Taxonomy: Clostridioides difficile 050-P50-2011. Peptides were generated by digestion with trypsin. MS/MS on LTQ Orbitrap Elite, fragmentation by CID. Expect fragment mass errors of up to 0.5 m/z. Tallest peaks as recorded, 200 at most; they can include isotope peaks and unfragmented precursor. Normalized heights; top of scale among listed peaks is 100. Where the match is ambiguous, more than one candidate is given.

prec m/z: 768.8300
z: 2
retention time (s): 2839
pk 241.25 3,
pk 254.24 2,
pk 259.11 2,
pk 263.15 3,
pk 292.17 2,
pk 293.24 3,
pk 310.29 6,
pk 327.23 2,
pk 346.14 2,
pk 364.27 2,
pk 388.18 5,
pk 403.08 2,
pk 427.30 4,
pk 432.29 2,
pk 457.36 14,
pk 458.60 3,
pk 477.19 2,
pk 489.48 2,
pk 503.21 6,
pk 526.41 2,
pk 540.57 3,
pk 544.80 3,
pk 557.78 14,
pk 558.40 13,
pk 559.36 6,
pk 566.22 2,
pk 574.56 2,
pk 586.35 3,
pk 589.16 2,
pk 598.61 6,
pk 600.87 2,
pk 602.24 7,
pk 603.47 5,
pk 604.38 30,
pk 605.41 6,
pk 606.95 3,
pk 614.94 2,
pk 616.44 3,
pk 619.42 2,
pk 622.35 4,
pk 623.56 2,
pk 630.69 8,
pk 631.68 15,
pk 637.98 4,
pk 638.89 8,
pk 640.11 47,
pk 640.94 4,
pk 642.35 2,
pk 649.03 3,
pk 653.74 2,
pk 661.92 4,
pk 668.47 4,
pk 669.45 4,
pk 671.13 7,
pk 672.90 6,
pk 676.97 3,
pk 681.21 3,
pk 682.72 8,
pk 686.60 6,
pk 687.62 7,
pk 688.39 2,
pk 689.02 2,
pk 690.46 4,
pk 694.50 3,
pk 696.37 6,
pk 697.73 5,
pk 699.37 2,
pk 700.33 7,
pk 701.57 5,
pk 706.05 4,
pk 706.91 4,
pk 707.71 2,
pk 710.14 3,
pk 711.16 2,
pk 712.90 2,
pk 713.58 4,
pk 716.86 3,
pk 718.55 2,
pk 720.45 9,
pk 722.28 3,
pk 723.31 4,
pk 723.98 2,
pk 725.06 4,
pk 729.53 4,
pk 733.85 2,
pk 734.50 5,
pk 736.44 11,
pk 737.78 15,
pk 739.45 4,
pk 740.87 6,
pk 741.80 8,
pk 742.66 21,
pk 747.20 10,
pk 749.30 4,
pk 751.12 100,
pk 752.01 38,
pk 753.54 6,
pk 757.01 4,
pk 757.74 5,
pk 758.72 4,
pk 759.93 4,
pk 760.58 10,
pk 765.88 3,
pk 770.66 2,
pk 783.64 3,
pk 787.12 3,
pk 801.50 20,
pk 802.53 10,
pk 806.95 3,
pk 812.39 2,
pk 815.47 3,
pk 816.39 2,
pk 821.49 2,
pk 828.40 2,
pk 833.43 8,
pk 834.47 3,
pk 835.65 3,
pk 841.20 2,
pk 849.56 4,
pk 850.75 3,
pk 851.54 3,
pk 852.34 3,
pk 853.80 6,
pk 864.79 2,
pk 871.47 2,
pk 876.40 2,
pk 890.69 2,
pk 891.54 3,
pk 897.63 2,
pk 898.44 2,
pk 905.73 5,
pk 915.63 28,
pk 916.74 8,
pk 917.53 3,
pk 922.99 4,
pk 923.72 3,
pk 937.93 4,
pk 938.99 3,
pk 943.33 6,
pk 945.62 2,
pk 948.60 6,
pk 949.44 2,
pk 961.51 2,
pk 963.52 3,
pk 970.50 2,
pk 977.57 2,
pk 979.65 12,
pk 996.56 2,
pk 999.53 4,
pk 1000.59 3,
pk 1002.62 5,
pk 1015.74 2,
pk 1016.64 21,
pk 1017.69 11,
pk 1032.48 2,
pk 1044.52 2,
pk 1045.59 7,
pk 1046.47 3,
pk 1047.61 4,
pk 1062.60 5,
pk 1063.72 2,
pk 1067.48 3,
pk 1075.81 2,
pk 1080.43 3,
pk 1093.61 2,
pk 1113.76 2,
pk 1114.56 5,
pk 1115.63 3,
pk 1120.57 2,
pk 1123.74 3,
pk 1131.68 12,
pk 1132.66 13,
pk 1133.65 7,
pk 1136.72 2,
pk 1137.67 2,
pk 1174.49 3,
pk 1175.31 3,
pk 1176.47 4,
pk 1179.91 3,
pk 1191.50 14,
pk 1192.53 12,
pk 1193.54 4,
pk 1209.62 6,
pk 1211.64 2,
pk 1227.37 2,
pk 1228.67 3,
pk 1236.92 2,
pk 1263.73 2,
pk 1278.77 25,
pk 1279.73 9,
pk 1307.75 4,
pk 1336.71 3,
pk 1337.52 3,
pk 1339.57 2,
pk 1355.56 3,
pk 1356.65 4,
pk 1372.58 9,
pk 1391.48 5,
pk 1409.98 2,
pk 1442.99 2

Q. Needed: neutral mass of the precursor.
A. Neutral mass = 2 × (m/z − 1.00728) = 1535.645 Da.

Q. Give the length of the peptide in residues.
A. It has 12 residues.

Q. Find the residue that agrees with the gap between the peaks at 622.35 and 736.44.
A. Gap of 114.09 observed, consistent with residue mass 114.04 for asparagine (N).

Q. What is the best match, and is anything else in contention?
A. EEFDTNDQTFYK 99%

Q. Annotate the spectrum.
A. 640.11 -> y(10)(2+), 604.38 -> b(5)-18, 915.63 -> y(7), 1278.77 -> y(10), 1016.64 -> y(8), 801.50 -> y(6), 457.36 -> y(3), 558.40 -> y(4), 1131.68 -> y(9), 979.65 -> b(8), 1017.69 -> y(8) isotope, 736.44 -> b(6), 802.53 -> y(6) isotope, 1279.73 -> y(10) isotope, 916.74 -> y(7) isotope, 833.43 -> b(7)-18, 686.60 -> y(5), 310.29 -> y(2), 559.36 -> y(4) isotope, 1209.62 -> b(10)-18, 605.41 -> b(5)-18 isotope, 1062.60 -> b(9)-18, 668.47 -> y(5)-18, 622.35 -> b(5), 241.25 -> b(2)-18, 961.51 -> b(8)-18, 1063.72 -> b(9)-18 isotope